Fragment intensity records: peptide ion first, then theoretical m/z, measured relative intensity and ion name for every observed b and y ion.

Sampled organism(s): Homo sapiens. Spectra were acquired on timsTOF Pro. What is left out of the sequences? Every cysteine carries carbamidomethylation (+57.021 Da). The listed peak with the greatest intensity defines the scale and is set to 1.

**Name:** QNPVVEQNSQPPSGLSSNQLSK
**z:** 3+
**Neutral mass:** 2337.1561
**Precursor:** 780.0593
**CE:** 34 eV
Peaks
243.109:0.23 = b2+
340.162:0.21 = b3+
347.229:0.30 = y3+
438.743:0.43 = y8++
439.230:0.38 = b4+
475.287:0.07 = y4+
538.298:0.82 = b5+
559.296:0.33 = y11++
607.822:1.00 = y12++
667.341:0.36 = b6+
671.852:0.33 = y13++
676.362:0.25 = y6+
763.394:0.41 = y7+
795.400:0.54 = b7+
876.479:0.08 = y8+
909.442:0.12 = b8+
933.500:0.23 = y9+
950.474:0.31 = y18++
996.474:0.15 = b9+
1020.532:0.03 = y10+
1117.585:0.25 = y11+
1124.533:0.18 = b10+
1214.638:0.22 = y12+

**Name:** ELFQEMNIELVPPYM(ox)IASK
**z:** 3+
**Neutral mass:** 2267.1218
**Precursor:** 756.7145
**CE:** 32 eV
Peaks
418.266:0.40 = y4+
461.739:1.00 = y8++
511.273:0.65 = y9++
518.261:0.38 = b4+
647.304:0.25 = b5+
728.365:0.15 = y6+
778.344:0.53 = b6+
825.417:0.19 = y7+
892.387:0.36 = b7+
922.470:0.52 = y8+
1005.471:0.61 = b8+
1021.539:0.30 = y9+
1134.514:0.32 = b9+
1247.598:0.14 = b10+
1346.666:0.14 = b11+

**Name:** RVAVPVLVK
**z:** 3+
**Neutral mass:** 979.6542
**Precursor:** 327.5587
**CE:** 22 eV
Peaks
256.177:1.00 = b2+
327.214:0.93 = b3+
359.265:0.67 = y3+
426.282:0.66 = b4+
458.334:0.50 = y4+
555.386:0.88 = y5+
622.404:0.57 = b6+

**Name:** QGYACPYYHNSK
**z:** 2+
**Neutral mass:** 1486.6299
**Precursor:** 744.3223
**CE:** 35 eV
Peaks
349.151:1.00 = b3+
420.188:0.38 = b4+
485.247:0.46 = y4+
648.310:0.26 = y5+
811.373:0.35 = y6+
908.426:0.35 = y7+
1068.457:0.35 = y8+
1139.494:0.28 = y9+
1140.457:0.15 = b9+

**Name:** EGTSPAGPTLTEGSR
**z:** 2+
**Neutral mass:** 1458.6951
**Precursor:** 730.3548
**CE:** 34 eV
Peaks
319.172:0.77 = y3+
375.151:0.86 = b4+
448.215:0.31 = y4+
472.204:0.38 = b5+
543.241:0.57 = b6+
549.263:0.51 = y5+
600.262:1.00 = b7+
662.347:0.80 = y6+
763.394:0.39 = y7+
860.447:0.33 = y8+
917.469:0.43 = y9+
988.506:0.81 = y10+
1085.559:0.70 = y11+
1141.537:0.67 = b12+
1172.591:0.43 = y12+

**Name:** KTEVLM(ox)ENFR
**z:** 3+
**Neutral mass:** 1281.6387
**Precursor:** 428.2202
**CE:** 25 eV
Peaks
283.140:0.46 = y4++
322.187:0.52 = y2+
359.193:0.27 = b3+
436.230:0.53 = y3+
458.261:0.45 = b4+
462.734:0.41 = y7++
565.273:1.00 = y4+
571.345:0.35 = b5+
712.308:0.36 = y5+
718.380:0.39 = b6+
825.392:0.13 = y6+

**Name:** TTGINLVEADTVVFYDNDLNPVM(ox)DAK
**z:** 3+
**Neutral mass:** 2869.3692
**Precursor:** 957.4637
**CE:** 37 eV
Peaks
333.177:0.53 = y3+
452.234:1.00 = y8++
480.212:0.67 = y4+
600.335:0.66 = b6+
676.333:0.43 = y6+
699.404:0.32 = b7+
705.814:0.43 = y12++
790.376:0.52 = y7+
828.446:0.46 = b8+
899.483:0.38 = b9+
903.460:0.69 = y8+
1018.487:0.20 = y9+
1115.558:0.46 = b11+
1249.591:0.39 = y22++
1410.621:0.81 = y12+

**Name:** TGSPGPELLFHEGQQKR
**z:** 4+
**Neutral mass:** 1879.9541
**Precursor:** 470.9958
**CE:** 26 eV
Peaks
216.140:0.68 = y3++
280.169:0.37 = y4++
441.731:0.94 = y7++
497.235:0.91 = b6+
515.265:1.00 = y8++
571.807:0.48 = y9++
616.353:0.69 = y5+
626.278:0.77 = b7+
628.349:0.56 = y10++
741.397:0.47 = y12++
745.395:0.59 = y6+
769.907:1.00 = y13++
882.454:0.54 = y7+
1029.522:0.14 = y8+